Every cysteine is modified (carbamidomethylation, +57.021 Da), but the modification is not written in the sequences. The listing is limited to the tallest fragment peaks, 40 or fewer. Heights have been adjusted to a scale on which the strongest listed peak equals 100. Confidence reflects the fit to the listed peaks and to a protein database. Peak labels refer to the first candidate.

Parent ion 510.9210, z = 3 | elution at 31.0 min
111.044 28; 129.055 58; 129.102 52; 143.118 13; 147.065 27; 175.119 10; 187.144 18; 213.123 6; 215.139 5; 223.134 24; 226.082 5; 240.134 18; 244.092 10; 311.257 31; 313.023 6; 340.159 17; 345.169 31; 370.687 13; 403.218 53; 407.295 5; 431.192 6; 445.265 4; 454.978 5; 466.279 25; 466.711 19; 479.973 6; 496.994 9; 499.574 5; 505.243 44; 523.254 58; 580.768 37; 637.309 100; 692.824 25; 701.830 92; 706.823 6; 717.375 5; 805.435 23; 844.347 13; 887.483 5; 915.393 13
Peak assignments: 175.119: y1; 223.134: y3++; 240.134: b2-H2O; 244.092: AGD internal; 345.169: y5++; 431.192: y7++; 445.265: y3; 466.711: y8++; 505.243: p-NH3+++; 523.254: y9++; 580.768: y10++; 637.309: y11++; 692.824: y12-H2O++; 701.830: y12++; 844.347: y7-NH3; 915.393: y8-NH3
Hits: {"KELDIAGDEDNRR": "almost certain, 99%"}
Modified residues: none
Molecular formula: C61H103N21O25
Calculated monoisotopic mass: 1529.7434 Da
Mass error: -1.5 ppm
Intensity explained: 54%
Stretches of unproven order: G7-D8, E9-D10, N11-R12

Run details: Organism of origin: Homo sapiens. Fragmentation was done with HCD.